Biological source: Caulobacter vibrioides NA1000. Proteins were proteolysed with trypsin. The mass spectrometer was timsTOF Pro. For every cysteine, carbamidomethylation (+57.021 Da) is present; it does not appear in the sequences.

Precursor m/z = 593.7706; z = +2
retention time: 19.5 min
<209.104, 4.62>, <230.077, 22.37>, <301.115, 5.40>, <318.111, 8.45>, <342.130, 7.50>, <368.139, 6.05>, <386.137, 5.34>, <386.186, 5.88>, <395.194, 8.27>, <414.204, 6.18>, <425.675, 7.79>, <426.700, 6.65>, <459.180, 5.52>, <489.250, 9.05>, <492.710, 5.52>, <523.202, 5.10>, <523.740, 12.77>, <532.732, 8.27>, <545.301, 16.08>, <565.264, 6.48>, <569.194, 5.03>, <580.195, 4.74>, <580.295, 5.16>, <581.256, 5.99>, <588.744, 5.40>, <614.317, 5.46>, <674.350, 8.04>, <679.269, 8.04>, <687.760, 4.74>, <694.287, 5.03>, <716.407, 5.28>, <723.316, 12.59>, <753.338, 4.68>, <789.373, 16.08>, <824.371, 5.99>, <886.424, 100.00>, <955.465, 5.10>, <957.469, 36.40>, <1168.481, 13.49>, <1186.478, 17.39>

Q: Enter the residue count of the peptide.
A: It has 11 residues.

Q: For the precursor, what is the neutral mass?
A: In daltons, 1185.527, from (m/z − 1.00728) × 2.

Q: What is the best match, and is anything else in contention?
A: NDAPDEGAELR
Match confidence: 0.99

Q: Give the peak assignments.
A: 545.301 y5+, 674.350 y6+, 789.373 y7+, 395.194 y7++, 886.424 y8+, 957.469 y9+, 230.077 b2+, 301.115 b3+, 386.186 y7-H2O++, 342.130 int PDE

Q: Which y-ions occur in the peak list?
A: y5, y6, y7, y8 and y9.

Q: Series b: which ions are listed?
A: b2 and b3.